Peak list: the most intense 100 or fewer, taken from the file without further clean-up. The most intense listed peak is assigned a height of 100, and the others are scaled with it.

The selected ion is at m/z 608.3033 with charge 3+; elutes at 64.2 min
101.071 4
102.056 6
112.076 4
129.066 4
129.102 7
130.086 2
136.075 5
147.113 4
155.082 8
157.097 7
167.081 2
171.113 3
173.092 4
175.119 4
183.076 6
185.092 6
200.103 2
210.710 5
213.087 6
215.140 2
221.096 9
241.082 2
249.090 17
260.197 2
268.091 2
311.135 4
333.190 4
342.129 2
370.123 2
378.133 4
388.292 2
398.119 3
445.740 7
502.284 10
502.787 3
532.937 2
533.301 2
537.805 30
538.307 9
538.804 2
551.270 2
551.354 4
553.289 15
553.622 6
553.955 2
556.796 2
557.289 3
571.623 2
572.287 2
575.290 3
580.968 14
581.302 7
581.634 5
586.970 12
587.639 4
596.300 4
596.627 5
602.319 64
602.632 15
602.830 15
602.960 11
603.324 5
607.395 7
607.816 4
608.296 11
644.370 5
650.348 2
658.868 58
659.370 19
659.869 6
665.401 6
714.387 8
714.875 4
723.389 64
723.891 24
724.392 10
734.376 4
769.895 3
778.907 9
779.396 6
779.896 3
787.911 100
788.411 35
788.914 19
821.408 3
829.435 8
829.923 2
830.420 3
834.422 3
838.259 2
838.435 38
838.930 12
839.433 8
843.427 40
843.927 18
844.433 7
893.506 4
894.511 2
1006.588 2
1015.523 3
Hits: {"M(+15.99)TEELEALRNSSLGTR": 0.99}
Molecular formula: C73H127N23O29S
Monoisotopic mass: 1821.8891 Da
Intensity explained: 67%
Cleavages seen: 12 of 15
Annotated peaks: 102.056 [imm E], 171.113 [LG internal], 175.119 [y1+], 185.092 [b2-CH4SO+], 221.096 [a2+], 249.090 [b2+], 333.190 [y3+], 378.133 [b3+], 445.740 [y8++], 502.284 [y9++], 502.787 [y9++ M+1], 533.301 [y5+], 537.805 [y10++], 538.307 [y10++ M+1], 538.804 [y10++ M+2], 586.970 [p-CH4SO+++], 602.319 [y11++], 602.632 [p-NH3+++], 650.348 [y12-NH3++], 658.868 [y12++], 659.370 [y12++ M+1], 659.869 [y12++ M+2], 714.387 [y13-H2O++], 714.875 [y13-NH3++], 723.389 [y13++], 723.891 [y13++ M+1], 724.392 [y13++ M+2], 734.376 [y7+], 778.907 [y14-H2O++], 779.396 [y14-NH3++], 779.896 [y14-NH3++ M+1], 787.911 [y14++], 788.411 [y14++ M+1], 788.914 [y14++ M+2], 829.435 [y15-H2O++], 829.923 [y15-NH3++], 838.435 [y15++], 838.930 [y15++ M+1], 839.433 [y15++ M+2]

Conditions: The sample analysed here came from Homo sapiens. Sample details: material: cultured breast cancer cells. The proteins underwent trypsin digestion. Peptides were fragmented with HCD.